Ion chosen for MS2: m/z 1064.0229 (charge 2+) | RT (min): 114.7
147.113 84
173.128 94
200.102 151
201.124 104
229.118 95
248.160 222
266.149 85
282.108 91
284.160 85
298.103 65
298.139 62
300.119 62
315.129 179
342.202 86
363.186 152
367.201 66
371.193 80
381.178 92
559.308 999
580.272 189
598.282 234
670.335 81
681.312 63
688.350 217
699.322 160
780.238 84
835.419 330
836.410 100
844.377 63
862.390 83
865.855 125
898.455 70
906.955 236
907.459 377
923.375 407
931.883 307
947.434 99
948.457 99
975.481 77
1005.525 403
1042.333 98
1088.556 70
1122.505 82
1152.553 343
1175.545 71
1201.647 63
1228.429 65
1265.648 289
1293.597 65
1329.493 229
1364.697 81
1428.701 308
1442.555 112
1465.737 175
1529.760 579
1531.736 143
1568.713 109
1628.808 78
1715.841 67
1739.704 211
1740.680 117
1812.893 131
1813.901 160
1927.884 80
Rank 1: AQDPSVTYLM(+15.99)GLFEPVDTK
Estimated confidence: 99%
PTMs: oxidation on M10
Elemental formula: C95H147N21O32S
Monoisotopic mass: 2126.0242 Da
Intensity explained: 70%
Bonds covered: 15 of 18
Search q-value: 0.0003
Order not fixed by the main ion series: A1-Q2, G11-L12, P15-V16
Matched peaks:
mz,ion
147.113,y1
248.160,y2
363.186,y3
559.308,y5
688.350,y6
835.419,y7
1005.525,y9
1152.553,y10
1265.648,y11
1428.701,y12
1529.760,y13
1628.808,y14
1715.841,y15
1812.893,y16
906.955,y16^2
200.102,b2
315.129,b3
598.282,b6
699.322,b7
862.390,b8
975.481,b9
1122.505,b10
1568.713,b14
670.335,y6-18
1088.556,y10-64
1201.647,y11-64
1364.697,y12-64
898.455,y16-17^2
298.103,b3-17
580.272,b6-18
681.312,b7-18
844.377,b8-18
173.128,internal-VT-28
201.124,internal-VT
266.149,internal-PSV-18
282.108,internal-DPS-18
284.160,internal-PSV
300.119,internal-DPS
907.459,y16^2 iso1
1813.901,y16 iso1

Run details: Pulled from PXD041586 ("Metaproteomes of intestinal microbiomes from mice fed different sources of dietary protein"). The protease used was trypsin. The mass spectrometer used was Q Exactive HF, with HCD as the fragmentation method.